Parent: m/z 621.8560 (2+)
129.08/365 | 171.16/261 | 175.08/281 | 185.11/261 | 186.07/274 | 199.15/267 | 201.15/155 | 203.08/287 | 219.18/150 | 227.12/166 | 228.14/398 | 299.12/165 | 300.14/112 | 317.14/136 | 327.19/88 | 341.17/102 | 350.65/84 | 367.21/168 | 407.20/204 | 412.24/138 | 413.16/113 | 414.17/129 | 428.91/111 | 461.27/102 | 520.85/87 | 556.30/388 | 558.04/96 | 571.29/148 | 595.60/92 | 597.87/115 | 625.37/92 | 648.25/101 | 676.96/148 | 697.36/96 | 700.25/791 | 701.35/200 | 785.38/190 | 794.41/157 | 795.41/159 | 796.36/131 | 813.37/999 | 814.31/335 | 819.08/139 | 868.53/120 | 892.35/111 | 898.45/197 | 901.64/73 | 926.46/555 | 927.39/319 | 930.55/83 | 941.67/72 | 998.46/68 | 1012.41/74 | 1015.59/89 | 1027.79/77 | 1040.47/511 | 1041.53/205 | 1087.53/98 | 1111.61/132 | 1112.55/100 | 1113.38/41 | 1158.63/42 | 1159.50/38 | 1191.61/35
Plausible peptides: {"VRSVEEILNAL": 0.99}
Molecular formula: C54H95N15O18; Mass error: -0.4 ppm; Explained intensity: 62%; Observed mass: 1241.697 Da; Order not fixed by the main ion series: V1-E5
Fragment ions:
185.11 y2-H2O
186.07 y2-NH3
203.08 y2
228.14 a2
299.12 y3-H2O
317.14 y3
350.65 b6++
407.20 b7++
412.24 y4-H2O
414.17 a4
520.85 b9++
556.30 b10++
571.29 b5
700.25 b6
701.35 b6 M+1
785.38 a7
795.41 b7-H2O
813.37 b7
814.31 b7 M+1
898.45 a8
926.46 b8
927.39 b8 M+1
1012.41 a9
1040.47 b9
1041.53 b9 M+1
1111.61 b10
1112.55 b10 M+1

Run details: Digested with trypsin. Measured on Orbitrap Fusion (HCD). Fragment masses are of low resolution, good to about 0.5 m/z.